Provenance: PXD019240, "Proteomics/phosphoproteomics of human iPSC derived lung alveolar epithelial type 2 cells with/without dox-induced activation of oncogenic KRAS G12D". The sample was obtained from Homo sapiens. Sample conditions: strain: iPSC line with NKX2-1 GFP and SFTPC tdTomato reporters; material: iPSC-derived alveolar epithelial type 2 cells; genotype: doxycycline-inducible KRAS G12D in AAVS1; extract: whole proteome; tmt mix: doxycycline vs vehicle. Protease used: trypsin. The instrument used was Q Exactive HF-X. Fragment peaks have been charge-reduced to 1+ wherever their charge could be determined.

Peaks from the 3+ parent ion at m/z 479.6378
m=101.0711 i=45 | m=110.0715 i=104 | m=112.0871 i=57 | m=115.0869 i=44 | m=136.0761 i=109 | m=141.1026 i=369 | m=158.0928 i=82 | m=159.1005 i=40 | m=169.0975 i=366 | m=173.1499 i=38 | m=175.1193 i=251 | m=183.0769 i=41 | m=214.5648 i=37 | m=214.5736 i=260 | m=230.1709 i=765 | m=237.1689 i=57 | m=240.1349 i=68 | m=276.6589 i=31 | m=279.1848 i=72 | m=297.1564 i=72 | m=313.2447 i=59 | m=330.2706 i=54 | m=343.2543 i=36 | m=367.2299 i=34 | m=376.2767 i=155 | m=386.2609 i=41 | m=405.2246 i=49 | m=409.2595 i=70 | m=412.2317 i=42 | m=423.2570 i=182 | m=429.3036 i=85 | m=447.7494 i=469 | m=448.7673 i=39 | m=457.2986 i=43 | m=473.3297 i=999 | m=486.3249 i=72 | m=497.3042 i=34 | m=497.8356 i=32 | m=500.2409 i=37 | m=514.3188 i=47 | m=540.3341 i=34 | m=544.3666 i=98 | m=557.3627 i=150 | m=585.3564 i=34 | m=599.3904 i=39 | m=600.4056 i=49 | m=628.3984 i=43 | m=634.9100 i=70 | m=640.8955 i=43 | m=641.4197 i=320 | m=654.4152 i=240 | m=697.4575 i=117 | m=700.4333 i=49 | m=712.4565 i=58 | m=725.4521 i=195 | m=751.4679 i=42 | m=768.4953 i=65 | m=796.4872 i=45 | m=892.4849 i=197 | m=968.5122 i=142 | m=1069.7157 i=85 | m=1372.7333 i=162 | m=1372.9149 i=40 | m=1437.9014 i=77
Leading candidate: APAQK(tmt)APAPK(tmt), probability 99%
Modified residues: a TMT 6/10/11-plex tag on K5 and a TMT 6/10/11-plex tag on K10
Elemental formula: C60[13C]8H115N15[15N]2O16
Bonds covered: 8 of 9
Protein's organism: Homo sapiens
Residues whose order the peaks leave open: A1-P2
Identified fragments: 101.0711 [imm Q]; 141.1026 [a2+]; 169.0975 [b2+]; 230.1709 [intact tag]; 237.1689 [y2++]; 240.1349 [b3+]; 297.1564 [int PAQ]; 376.2767 [y1+]; 473.3297 [y2+]; 544.3666 [y3+]; 557.3627 [int AQK(tmt)]; 599.3904 [y7++]; 628.3984 [int AQK(tmt)A]; 634.9100 [y8++]; 641.4197 [y4+]; 654.4152 [int PAQK(tmt)]; 697.4575 [a5+]; 712.4565 [y5+]; 725.4521 [b5+]; 768.4953 [a6+]; 796.4872 [b6+]; 1069.7157 [y6+]